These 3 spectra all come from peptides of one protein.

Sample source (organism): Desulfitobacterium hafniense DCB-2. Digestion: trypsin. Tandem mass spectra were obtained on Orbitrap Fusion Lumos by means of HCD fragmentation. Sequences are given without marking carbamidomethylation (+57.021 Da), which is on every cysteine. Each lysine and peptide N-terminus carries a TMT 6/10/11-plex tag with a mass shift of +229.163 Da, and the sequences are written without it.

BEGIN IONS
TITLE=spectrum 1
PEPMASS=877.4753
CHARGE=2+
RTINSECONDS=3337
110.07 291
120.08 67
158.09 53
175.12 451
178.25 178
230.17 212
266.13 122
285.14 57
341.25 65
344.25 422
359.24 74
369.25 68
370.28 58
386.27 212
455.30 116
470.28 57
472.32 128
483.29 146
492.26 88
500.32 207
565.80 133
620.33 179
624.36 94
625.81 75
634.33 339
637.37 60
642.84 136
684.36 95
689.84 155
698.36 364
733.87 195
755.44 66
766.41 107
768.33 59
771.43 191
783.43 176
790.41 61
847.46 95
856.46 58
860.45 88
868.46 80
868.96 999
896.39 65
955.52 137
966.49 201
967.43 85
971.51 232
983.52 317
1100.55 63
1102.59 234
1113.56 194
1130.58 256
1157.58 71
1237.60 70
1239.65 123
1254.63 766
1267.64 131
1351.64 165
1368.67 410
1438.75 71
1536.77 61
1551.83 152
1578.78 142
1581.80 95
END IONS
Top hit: RNPGEAEFHQALR
Confidence in the match: 99%
Assignments: 175.12 = y1, 359.24 = y3, 624.36 = y5, 771.43 = y6, 971.51 = y8, 1100.55 = y9, 1157.58 = y10, 1254.63 = y11, 1368.67 = y12, 386.27 = b1, 500.32 = b2, 783.43 = b5, 983.52 = b7, 492.26 = b7 2+, 1130.58 = b8, 565.80 = b8 2+, 1267.64 = b9, 634.33 = b9 2+, 698.36 = b10 2+, 733.87 = b11 2+, 790.41 = b12 2+, 158.09 = y1-NH3, 470.28 = y4-NH3, 1237.60 = y11-NH3, 1351.64 = y12-NH3, 483.29 = b2-NH3, 637.37 = b4-NH3, 766.41 = b5-NH3, 966.49 = b7-NH3, 1113.56 = b8-NH3, 625.81 = b9-NH3 2+, 689.84 = b10-NH3 2+, 472.32 = a2, 755.44 = a5, 955.52 = a7, 1102.59 = a8, 1239.65 = a9, 868.46 = precursor-H2O 2+, 868.96 = precursor-NH3 2+, 266.13 = HQ internal, 285.14 = FH internal, 110.07 = Imm-H, 120.08 = Imm-F, 230.17 = cleaved tag

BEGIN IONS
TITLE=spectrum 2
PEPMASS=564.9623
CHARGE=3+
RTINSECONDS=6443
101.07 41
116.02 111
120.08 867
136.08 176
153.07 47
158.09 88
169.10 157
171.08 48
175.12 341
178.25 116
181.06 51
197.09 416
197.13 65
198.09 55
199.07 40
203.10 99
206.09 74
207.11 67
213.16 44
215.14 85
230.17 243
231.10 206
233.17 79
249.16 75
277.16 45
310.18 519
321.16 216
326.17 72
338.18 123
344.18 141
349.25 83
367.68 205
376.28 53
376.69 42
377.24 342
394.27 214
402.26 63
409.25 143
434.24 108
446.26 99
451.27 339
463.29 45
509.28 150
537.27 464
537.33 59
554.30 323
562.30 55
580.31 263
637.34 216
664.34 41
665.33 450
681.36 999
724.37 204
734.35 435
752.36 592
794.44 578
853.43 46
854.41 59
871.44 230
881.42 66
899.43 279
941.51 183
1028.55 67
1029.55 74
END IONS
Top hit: FCQSFITELYR
Confidence in the match: 99%
Assignments: 175.12 = y1, 338.18 = y2, 451.27 = y3, 580.31 = y4, 681.36 = y5, 794.44 = y6, 941.51 = y7, 1028.55 = y8, 377.24 = b1, 537.27 = b2, 665.33 = b3, 752.36 = b4, 899.43 = b5, 158.09 = y1-NH3, 321.16 = y2-NH3, 434.24 = y3-NH3, 562.30 = y4-H2O, 664.34 = y5-NH3, 734.35 = b4-H2O, 881.42 = b5-H2O, 349.25 = a1, 509.28 = a2, 637.34 = a3, 724.37 = a4, 871.44 = a5, 197.13 = IT-H2O internal, 203.10 = TE-CO internal, 215.14 = IT internal, 231.10 = TE internal, 249.16 = LY-CO internal, 277.16 = LY internal, 326.17 = ITE-H2O internal, 344.18 = ITE internal, 101.07 = Imm-Q, 120.08 = Imm-F, 136.08 = Imm-Y, 230.17 = cleaved tag, 1029.55 = y8 isotope

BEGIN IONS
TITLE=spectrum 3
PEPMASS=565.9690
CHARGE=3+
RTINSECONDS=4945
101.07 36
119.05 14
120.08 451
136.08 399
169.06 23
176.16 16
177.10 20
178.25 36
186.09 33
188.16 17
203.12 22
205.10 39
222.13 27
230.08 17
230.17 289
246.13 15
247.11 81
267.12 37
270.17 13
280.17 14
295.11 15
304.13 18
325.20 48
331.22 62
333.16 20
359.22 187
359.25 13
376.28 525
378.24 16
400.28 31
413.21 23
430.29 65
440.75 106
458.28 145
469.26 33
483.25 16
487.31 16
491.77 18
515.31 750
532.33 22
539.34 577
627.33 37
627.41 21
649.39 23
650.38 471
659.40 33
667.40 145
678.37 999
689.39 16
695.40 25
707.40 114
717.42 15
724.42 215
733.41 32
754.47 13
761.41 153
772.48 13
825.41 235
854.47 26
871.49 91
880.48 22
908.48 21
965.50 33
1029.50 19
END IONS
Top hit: EVGYM(ox)FGQYK
Confidence in the match: 99%
Assignments: 376.28 = y1, 539.34 = y2, 270.17 = y2 2+, 667.40 = y3, 724.42 = y4, 871.49 = y5, 359.22 = b1, 458.28 = b2, 515.31 = b3, 678.37 = b4, 825.41 = b5, 1029.50 = b7, 359.25 = y1-NH3, 649.39 = y3-H2O, 650.38 = y3-NH3, 707.40 = y4-NH3, 854.47 = y5-NH3, 761.41 = b5-CH4SO, 908.48 = b6-CH4SO, 965.50 = b7-CH4SO, 331.22 = a1, 430.29 = a2, 487.31 = a3, 177.10 = FG-CO internal, 186.09 = GQ internal, 205.10 = FG internal, 267.12 = M(ox)F-CO internal, 295.11 = M(ox)F internal, 333.16 = FGQ internal, 101.07 = Imm-Q, 120.08 = Imm-F, 136.08 = Imm-Y, 230.17 = cleaved tag

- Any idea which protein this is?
  Glutamate dehydrogenase (Dhaf_4852, B8G0B1).

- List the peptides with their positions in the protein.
  RNPGEAEFHQALR (14-26), FCQSFITELYR (143-153), EVGYMFGQYK (172-181).

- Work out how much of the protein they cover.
  34/444 residues (8%).